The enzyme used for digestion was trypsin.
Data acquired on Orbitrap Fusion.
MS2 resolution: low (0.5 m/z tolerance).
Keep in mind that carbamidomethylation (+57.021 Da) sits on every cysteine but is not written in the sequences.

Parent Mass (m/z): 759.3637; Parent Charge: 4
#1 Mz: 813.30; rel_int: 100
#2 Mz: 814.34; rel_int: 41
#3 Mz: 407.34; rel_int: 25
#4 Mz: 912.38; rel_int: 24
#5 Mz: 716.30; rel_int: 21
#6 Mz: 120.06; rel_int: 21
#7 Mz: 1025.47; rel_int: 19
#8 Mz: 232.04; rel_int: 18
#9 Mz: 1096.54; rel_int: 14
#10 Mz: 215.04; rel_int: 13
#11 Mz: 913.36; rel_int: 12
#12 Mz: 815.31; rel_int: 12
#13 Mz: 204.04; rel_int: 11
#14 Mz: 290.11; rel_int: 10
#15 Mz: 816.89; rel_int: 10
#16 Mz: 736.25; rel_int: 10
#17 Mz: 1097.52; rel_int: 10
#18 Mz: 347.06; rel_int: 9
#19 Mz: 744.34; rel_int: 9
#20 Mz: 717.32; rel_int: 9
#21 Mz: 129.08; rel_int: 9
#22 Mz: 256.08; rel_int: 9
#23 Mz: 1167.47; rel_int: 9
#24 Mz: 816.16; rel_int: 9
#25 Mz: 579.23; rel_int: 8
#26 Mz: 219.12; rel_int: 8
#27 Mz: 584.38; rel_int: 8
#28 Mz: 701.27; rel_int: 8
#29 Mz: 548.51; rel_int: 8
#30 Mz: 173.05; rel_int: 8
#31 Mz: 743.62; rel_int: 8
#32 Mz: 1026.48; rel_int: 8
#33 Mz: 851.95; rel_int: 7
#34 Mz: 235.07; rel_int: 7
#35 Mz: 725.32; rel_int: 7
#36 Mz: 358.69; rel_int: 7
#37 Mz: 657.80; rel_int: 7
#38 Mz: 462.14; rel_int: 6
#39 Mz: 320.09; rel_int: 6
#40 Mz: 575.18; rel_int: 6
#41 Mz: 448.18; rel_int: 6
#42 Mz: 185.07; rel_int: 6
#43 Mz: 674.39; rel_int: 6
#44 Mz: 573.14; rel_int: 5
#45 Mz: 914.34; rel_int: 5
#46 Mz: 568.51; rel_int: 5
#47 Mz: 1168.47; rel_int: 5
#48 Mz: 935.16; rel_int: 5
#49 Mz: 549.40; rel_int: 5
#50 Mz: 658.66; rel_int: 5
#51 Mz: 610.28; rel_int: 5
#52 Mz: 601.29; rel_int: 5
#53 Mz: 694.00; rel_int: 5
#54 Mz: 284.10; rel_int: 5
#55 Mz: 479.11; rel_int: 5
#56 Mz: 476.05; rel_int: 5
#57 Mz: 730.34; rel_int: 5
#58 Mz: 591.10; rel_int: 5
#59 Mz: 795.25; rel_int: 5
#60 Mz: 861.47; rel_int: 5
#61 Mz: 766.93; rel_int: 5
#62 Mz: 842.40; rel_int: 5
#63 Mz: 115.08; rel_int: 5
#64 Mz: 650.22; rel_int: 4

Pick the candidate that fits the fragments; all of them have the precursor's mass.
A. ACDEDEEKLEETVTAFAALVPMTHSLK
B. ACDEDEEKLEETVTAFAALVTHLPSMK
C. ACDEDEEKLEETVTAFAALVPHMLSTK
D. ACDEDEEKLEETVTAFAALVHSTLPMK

The answer is C. For the b and y ions, the match counts are 22 for A, 21 for B, 25 for C and 21 for D.

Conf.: 99%
Assigned peaks: y4 (448.18); y5 (579.23); y5^2 (290.11); y6 (716.30); y6^2 (358.69); y7 (813.30); y7^2 (407.34); y8 (912.38); y9 (1025.47); y10 (1096.54); y11 (1167.47); y11^2 (584.38); y12^2 (657.80); y14^2 (744.34); b2 (232.04); b3 (347.06); b4 (476.05); b5 (591.10); b10^2 (610.28); b12^2 (725.32); y1-H2O (129.08); y7-H2O (795.25); b5-H2O (573.14); a2 (204.04); imm F (120.06); y6 13C (717.32); y7 13C (814.34); y8 13C (913.36); y9 13C (1026.48); y10 13C (1097.52); y11 13C (1168.47)